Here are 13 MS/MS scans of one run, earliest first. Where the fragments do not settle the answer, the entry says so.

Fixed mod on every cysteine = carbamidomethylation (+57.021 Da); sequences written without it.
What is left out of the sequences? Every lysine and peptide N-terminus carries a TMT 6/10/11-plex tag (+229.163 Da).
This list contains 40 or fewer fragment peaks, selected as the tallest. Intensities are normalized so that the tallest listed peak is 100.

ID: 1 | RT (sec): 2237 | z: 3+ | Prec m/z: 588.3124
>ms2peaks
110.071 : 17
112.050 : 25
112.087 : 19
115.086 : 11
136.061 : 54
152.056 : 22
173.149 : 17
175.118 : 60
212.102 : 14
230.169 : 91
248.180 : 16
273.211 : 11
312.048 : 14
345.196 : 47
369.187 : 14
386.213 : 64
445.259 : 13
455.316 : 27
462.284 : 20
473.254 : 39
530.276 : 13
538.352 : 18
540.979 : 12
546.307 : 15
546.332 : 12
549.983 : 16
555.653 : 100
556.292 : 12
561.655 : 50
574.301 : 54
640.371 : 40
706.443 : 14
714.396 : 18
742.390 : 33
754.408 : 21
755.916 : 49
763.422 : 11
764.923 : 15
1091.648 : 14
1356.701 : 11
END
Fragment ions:
175.118 → y1+ +R
386.213 → y3+ +PN
345.196 → b1+ +D
473.254 → b2+ +Q
574.301 → b3+ +T
742.390 → b5+ +PA
369.187 → y3-NH3+
462.284 → y6-H3PO4++
1091.648 → y8-H3PO4+
546.332 → y8-H3PO4++
556.292 → b3-H2O+
640.371 → b8-H3PO4++
445.259 → a2+
546.307 → a3+
714.396 → a5+
555.653 → precursor-H3PO4+++
212.102 → int. PN
455.316 → int. PK
112.087 → imm R-NH3
230.169 → intact tag
ID: DQTPAPKT[+79.9663]PNR
Confidence: near certain
Monoisotopic mass: 1761.9180 Da | Order not shown by the fragments: P4-A5, P6-T8, P9-N10

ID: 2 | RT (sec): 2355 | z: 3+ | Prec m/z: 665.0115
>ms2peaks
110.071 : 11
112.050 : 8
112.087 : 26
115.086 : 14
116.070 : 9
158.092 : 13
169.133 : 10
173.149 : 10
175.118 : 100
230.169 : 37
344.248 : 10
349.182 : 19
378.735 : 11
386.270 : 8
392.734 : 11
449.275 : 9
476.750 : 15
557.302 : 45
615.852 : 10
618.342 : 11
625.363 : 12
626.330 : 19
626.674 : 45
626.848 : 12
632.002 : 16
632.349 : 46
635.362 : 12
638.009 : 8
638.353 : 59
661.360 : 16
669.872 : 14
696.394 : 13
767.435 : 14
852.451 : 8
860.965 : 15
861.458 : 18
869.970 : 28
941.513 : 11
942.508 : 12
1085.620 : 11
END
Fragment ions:
175.118 → y1+ +R
557.302 → y5+
386.270 → b1+ +R
392.734 → b6++
449.275 → b7++ +L
635.362 → b10++ +SER
158.092 → y1-NH3+
626.330 → y6-H3PO4+
625.363 → b4-NH3+
696.394 → b5-NH3+
767.435 → b6-NH3+
626.848 → b10-NH3++
669.872 → b11-H3PO4++
860.965 → b15-H3PO4++
632.349 → precursor-H3PO4+++
112.087 → imm R-NH3
230.169 → intact tag
ID: RAGQAALSERS[+79.9663]PVADR
Confidence: very likely
Monoisotopic mass: 1992.0105 Da | Order not shown by the fragments: A2-A6, S8-R10, P12-D15

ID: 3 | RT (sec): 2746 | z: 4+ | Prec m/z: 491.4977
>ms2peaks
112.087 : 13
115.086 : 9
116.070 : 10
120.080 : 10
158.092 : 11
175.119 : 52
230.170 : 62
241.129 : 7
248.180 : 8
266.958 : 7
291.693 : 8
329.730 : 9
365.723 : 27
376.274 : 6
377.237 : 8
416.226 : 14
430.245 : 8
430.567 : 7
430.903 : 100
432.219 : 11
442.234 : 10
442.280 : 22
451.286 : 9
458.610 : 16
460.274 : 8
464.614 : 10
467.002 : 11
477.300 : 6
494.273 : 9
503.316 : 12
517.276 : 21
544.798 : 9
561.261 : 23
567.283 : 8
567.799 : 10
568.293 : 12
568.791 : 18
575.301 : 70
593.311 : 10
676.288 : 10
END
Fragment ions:
175.119 → y1+ +R
432.219 → y3+ +QE
561.261 → y4+ +E
676.288 → y5+ +D
517.276 → y6++ +K
430.903 → y8+++ +TR
377.237 → b1+ +F
158.092 → y1-NH3+
460.274 → b2-H3PO4+
575.301 → b3-H3PO4+
467.002 → precursor-H3PO4++++
112.087 → imm R-NH3
120.080 → imm F
230.170 → intact tag
ID: FT[+79.9663]DTRKDEQER
Confidence: very likely
Next best: FTDT[+79.9663]RKDEQER [long shot]
Monoisotopic mass: 1961.9614 Da | Order not shown by the fragments: T2-D3, T4-R5, Q9-E10

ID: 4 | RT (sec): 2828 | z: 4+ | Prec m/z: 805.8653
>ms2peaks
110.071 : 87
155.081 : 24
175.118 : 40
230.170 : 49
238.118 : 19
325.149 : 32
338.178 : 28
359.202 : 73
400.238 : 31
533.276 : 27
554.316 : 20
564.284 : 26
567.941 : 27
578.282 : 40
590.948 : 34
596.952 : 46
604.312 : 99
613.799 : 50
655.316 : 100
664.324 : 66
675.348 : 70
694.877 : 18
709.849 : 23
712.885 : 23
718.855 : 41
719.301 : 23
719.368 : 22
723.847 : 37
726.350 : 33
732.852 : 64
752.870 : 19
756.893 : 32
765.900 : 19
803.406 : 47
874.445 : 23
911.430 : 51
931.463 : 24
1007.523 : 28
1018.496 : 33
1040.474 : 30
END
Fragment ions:
175.118 → y1+ +R
359.202 → y3+ +PS
533.276 → b3+ +ESS
604.312 → b4+ +A
675.348 → b5+ +A
803.406 → b6+ +Q
874.445 → b7+ +A
931.463 → b8+ +G
1018.496 → b9+ +S
578.282 → b10++ +H
613.799 → b11++ +A
664.324 → b12++ +T
732.852 → b13++ +H
655.316 → b12-H2O++
723.847 → b13-H2O++
155.081 → int. PG
110.071 → imm H
230.170 → intact tag
ID: ESSAAQAGSHATHPGTSVLEGGAAGSM[+15.9949]S[+79.9663]PSR
Confidence: likely
Next best: ESSAAQAGSHATHPGTSVLEGGAAGS[+79.9663]M[+15.9949]SPSR [long shot]

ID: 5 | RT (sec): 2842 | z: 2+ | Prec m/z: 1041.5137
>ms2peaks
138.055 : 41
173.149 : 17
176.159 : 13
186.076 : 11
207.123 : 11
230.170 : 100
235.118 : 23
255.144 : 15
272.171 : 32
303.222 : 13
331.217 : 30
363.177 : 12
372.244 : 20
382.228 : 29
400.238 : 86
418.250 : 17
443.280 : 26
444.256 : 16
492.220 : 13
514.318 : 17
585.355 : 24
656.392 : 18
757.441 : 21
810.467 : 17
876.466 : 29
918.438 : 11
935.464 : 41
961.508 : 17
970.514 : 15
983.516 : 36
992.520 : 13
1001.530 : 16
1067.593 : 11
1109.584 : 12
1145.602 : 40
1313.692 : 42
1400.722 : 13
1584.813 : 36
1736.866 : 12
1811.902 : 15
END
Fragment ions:
272.171 → y2+ +PR
444.256 → y4+ +AT
935.464 → y8+
1145.602 → y10+ +PL
1313.692 → y12+ +PA
1400.722 → y13+ +S
1584.813 → y15+ +PS
331.217 → b1+ +T
255.144 → y2-NH3+
918.438 → y8-NH3+
400.238 → b2-H3PO4+
303.222 → a1+
992.520 → precursor-H3PO4++
363.177 → int. PHQ
492.220 → int. PHQE
230.170 → intact tag
ID: TS[+79.9663]PSSPAPLPHQEATPR
Confidence: very likely
Next best: TSPS[+79.9663]SPAPLPHQEATPR [long shot]
Monoisotopic mass: 2081.0146 Da | Order not shown by the fragments: P3-S4, P6-A7, P8-L9, P10-E13, A14-T15, P16-R17

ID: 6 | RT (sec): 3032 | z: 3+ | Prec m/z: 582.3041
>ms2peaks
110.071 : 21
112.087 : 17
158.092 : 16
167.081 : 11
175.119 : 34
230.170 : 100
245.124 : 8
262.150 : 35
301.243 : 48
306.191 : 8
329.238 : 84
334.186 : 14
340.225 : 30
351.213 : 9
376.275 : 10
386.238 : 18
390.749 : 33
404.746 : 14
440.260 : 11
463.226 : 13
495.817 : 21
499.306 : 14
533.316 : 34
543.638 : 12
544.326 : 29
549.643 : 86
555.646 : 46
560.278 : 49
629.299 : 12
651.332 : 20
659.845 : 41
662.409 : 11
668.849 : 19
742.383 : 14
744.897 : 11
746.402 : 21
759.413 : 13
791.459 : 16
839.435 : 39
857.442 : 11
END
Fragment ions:
175.119 → y1+ +R
262.150 → y2+ +S
463.226 → y4+ +SN
560.278 → y5+ +P
329.238 → b1+ +V
340.225 → b4++ +PPR
404.746 → b5++ +E
742.383 → b11++
158.092 → y1-NH3+
245.124 → y2-NH3+
629.299 → y6-H3PO4+
839.435 → y8-H3PO4+
659.845 → y12-H3PO4++
791.459 → b5-NH3+
544.326 → b8-H3PO4++
301.243 → a1+
549.643 → precursor-H3PO4+++
351.213 → int. PPR
112.087 → imm R-NH3
230.170 → intact tag
ID: VPPREPLS[+79.9663]PSNSR
Confidence: near certain
Monoisotopic mass: 1743.8872 Da | Order not shown by the fragments: P2-R4, P6-S8, S10-N11

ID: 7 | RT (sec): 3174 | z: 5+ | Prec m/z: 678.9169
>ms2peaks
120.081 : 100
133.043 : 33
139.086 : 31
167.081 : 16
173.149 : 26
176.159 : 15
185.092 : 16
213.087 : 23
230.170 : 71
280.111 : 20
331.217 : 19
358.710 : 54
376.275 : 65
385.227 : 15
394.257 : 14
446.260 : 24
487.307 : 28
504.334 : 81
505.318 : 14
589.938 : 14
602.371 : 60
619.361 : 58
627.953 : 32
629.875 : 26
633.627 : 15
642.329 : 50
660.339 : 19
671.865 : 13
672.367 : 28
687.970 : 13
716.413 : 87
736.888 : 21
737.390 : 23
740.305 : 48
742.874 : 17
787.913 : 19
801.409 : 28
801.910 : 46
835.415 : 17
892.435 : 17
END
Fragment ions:
376.275 → y1+ +K
504.334 → y2+ +Q
619.361 → y3+ +D
716.413 → y4+ +P
358.710 → y4++
740.305 → b4+
589.938 → b13+++
627.953 → b14+++ +N
487.307 → y2-NH3+
385.227 → y5-H2O++
642.329 → b4-H3PO4+
742.874 → b11-H3PO4++
835.415 → b13-H3PO4++
892.435 → b14-H3PO4++
185.092 → int. PD-CO
213.087 → int. PD
120.081 → imm F
133.043 → imm C(cam)
230.170 → intact tag
ID: S[+79.9663]VEDVRPHHTDANNQSACFEAPDQK
Confidence: very likely
Monoisotopic mass: 3389.5502 Da | Order not shown by the fragments: S1-D4, V5-N13, Q15-A21

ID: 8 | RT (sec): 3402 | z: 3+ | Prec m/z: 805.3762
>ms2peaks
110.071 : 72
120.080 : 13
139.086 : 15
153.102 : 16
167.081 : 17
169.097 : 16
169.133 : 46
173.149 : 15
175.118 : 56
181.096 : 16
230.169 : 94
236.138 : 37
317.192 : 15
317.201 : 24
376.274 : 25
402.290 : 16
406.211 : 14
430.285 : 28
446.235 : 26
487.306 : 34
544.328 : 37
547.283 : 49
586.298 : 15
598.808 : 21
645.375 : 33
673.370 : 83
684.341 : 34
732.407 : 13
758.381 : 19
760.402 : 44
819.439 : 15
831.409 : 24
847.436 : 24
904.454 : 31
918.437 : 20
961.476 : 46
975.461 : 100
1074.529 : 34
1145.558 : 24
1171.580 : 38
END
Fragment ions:
175.118 → y1+ +R
317.192 → y3+ +AA
446.235 → y4+ +E
547.283 → y5+ +T
684.341 → y6+ +H
831.409 → y7+ +F
918.437 → y8+ +S
975.461 → y9+ +G
1074.529 → y10+ +V
1171.580 → y11+ +P
586.298 → y11++
317.201 → b1+ +S
430.285 → b2+ +L
487.306 → b3+ +G
544.328 → b4+ +G
673.370 → b5+ +E
760.402 → b6+ +S
847.436 → b7+ +S
904.454 → b8+ +G
961.476 → b9+ +G
1145.558 → b11-H3PO4+
402.290 → a2+
645.375 → a5+
732.407 → a6+
819.439 → a7+
110.071 → imm H
120.080 → imm F
230.169 → intact tag
ID: SLGGESSGGTT[+79.9663]PVGSFHTEAAR
Confidence: very likely
Next best: SLGGESSGGT[+79.9663]TPVGSFHTEAAR [long shot]
Monoisotopic mass: 2413.1114 Da | Order not shown by the fragments: T10-T11

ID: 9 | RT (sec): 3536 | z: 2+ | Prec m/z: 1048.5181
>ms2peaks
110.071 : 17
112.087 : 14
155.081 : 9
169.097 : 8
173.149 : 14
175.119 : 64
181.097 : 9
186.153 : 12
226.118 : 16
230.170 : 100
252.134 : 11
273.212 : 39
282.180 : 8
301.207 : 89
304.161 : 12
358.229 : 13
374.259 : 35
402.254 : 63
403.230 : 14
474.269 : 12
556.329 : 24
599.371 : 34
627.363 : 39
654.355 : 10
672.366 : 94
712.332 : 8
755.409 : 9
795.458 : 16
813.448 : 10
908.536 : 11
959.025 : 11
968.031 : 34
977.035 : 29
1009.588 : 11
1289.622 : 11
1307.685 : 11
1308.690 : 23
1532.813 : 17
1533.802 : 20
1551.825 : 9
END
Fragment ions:
175.119 → y1+ +R
304.161 → y2+ +E
403.230 → y3+ +V
474.269 → y4+ +A
672.366 → y6+ +PT
301.207 → b1+ +A
402.254 → b2+ +T
556.329 → b4+ +PG
627.363 → b5+ +A
795.458 → b7+ +PA
908.536 → b8+ +L
1009.588 → b9+ +T
654.355 → y6-H2O+
755.409 → y7-H3PO4+
273.212 → a1+
374.259 → a2+
599.371 → a5+
155.081 → int. PG
169.097 → int. AP
226.118 → int. PGA
282.180 → int. PAL
112.087 → imm R-NH3
230.170 → intact tag
ID: ATPGAPALTSM[+15.9949]T[+79.9663]PTAVER
Confidence: very likely
Next best: ATPGAPALTS[+79.9663]M[+15.9949]TPTAVER [long shot]
Monoisotopic mass: 2095.0224 Da | Order not shown by the fragments: P3-G4, P6-A7, S10-T12, P13-T14

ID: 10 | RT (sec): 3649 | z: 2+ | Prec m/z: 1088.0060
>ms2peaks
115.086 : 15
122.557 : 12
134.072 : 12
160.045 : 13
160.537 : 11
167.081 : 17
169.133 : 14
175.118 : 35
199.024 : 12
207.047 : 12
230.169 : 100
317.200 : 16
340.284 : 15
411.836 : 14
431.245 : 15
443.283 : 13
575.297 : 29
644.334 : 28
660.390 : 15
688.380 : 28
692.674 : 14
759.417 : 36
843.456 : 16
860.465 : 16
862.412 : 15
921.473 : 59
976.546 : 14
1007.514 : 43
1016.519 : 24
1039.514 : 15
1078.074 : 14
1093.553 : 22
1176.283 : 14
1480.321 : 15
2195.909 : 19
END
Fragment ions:
175.118 → y1+ +R
644.334 → y6+
317.200 → b1+ +S
431.245 → b2+ +N
575.297 → b4+ +SG
688.380 → b5+ +L
759.417 → b6+ +A
860.465 → b7+ +T
921.473 → y9-CH4SO+
660.390 → a5+
230.169 → intact tag
ID: SNSGLATYS[+79.9663]PPM[+15.9949]GPVSER
Confidence: likely
Next best: SNSGLATY[+79.9663]SPPM[+15.9949]GPVSER [long shot]

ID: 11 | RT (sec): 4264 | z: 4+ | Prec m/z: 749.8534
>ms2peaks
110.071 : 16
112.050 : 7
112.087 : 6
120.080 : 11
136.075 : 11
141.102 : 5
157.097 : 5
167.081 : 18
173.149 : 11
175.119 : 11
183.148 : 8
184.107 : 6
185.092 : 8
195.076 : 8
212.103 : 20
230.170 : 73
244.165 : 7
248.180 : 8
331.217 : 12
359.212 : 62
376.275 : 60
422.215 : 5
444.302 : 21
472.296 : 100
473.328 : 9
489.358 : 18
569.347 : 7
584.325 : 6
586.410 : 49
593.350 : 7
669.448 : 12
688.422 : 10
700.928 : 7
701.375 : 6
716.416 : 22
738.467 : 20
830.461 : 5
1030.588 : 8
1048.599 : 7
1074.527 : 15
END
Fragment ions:
376.275 → y1+ +K
489.358 → y2+ +L
586.410 → y3+ +P
359.212 → b1+ +E
472.296 → b2+ +I
569.347 → b3+ +P
716.416 → b4+ +F
830.461 → b5+ +N
1074.527 → b7+ +ED
669.448 → y4-H3PO4+
331.217 → a1+
444.302 → a2+
688.422 → a4+
157.097 → int. PS-CO
167.081 → int. PS-H2O
184.107 → int. PN-CO
185.092 → int. PS
212.103 → int. PN
110.071 → imm H
120.080 → imm F
230.170 → intact tag
ID: EIPFNEDPNPNTHSS[+79.9663]GPST[+79.9663]PLK
Confidence: long shot
Next best: EIPFNEDPNPNTHS[+79.9663]SGPST[+79.9663]PLK [long shot]; EIPFNEDPNPNTHSSGPS[+79.9663]T[+79.9663]PLK [long shot]; EIPFNEDPNPNT[+79.9663]HSSGPST[+79.9663]PLK [long shot]

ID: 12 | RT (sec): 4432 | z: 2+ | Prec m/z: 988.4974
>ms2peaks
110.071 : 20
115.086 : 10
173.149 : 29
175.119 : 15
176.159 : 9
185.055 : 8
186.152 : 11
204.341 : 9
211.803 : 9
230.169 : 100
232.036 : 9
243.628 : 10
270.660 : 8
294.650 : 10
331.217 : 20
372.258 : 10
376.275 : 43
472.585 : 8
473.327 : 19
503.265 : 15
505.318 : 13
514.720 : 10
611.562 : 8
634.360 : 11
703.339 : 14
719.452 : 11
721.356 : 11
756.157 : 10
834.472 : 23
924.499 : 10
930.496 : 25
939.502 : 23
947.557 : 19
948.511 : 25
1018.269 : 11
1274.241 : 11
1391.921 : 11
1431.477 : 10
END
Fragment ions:
376.275 → y1+ +K
505.318 → y2+ +E
634.360 → y3+ +E
834.472 → y5+ +SL
947.557 → y6+ +L
331.217 → b1+ +T
703.339 → b5-H3PO4+
939.502 → precursor-H3PO4++
230.169 → intact tag
ID: TSST[+79.9663]DEVLSLEEK
Confidence: long shot
Next best: TSS[+79.9663]TDEVLSLEEK [long shot]; TS[+79.9663]STDEVLSLEEK [long shot]

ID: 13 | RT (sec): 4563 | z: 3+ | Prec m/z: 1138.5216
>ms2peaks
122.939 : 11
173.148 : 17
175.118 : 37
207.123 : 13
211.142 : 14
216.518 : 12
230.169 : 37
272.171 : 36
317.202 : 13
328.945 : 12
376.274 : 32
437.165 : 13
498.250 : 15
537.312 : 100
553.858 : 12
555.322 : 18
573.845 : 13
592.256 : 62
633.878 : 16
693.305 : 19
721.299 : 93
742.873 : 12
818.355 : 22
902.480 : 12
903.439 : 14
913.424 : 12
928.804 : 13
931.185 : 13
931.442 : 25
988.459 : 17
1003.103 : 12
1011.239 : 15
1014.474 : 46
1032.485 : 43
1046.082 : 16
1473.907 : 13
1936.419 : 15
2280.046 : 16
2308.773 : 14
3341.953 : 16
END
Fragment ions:
175.118 → y1+ +R
272.171 → y2+ +P
317.202 → b1+ +S
592.256 → b3+ +CD
721.299 → b4+ +E
818.355 → b5+ +P
931.442 → b6+ +L
1032.485 → b7+ +T
537.312 → y5-H3PO4+
902.480 → y8-H3PO4+
913.424 → b6-H2O+
1014.474 → b7-H2O+
693.305 → a4+
903.439 → a6+
211.142 → int. PL
230.169 → intact tag
ID: SCDEPLTPPPHS[+79.9663]PTSM[+15.9949]LQLIHDPVS[+79.9663]PR
Confidence: toss-up
Next best: SCDEPLTPPPHSPTS[+79.9663]M[+15.9949]LQLIHDPVS[+79.9663]PR [long shot]; SCDEPLTPPPHSPT[+79.9663]SM[+15.9949]LQLIHDPVS[+79.9663]PR [long shot]

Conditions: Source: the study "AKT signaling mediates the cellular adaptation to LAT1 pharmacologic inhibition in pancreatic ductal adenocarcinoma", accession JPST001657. This sample is of Homo sapiens origin. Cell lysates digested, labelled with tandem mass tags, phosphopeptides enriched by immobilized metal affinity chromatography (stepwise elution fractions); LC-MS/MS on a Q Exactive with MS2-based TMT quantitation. Digestion of the proteins employed trypsin. Instrument used: Q Exactive.